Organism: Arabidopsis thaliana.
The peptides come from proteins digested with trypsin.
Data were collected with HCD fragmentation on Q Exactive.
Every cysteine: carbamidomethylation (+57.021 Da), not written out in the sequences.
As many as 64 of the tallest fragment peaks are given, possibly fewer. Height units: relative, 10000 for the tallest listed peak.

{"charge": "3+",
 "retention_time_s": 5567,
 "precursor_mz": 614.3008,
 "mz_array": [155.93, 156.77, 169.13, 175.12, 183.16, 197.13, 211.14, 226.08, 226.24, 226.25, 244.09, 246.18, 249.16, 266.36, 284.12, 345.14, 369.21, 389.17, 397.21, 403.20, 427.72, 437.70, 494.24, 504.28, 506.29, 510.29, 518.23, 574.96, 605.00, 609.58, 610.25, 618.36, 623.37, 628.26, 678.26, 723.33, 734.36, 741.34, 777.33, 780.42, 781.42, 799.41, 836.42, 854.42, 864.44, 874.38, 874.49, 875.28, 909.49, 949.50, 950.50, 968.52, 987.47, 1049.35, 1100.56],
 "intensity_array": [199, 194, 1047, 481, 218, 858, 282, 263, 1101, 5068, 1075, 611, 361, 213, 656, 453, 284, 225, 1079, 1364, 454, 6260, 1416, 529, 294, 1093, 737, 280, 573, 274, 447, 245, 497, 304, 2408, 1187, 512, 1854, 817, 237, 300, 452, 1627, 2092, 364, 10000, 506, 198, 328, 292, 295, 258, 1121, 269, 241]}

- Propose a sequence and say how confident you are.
  DQTPADLIIPVCDGGNR
How sure: 99%

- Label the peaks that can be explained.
  874.38 is y8 | 437.70 is y8++ | 678.26 is y6 | 854.42 is b8 | 741.34 is b7 | 836.42 is b8-H2O | 494.24 is y9++ | 403.20 is y4 | 723.33 is b7-H2O | 987.47 is y9 | 510.29 is int PADLI | 397.21 is int PADL | 244.09 is b2 | 169.13 is int PV-CO | 197.13 is int PV | 777.33 is y7 | 518.23 is y5 | 284.12 is int PAD | 623.37 is int PADLII | 175.12 is y1 | 345.14 is b3 | 799.41 is y15++ | 610.25 is b6-H2O | 628.26 is b6 | 950.50 is b9-H2O 13C | 949.50 is b9-H2O | 211.14 is int IP | 226.08 is b2-H2O | 389.17 is y7++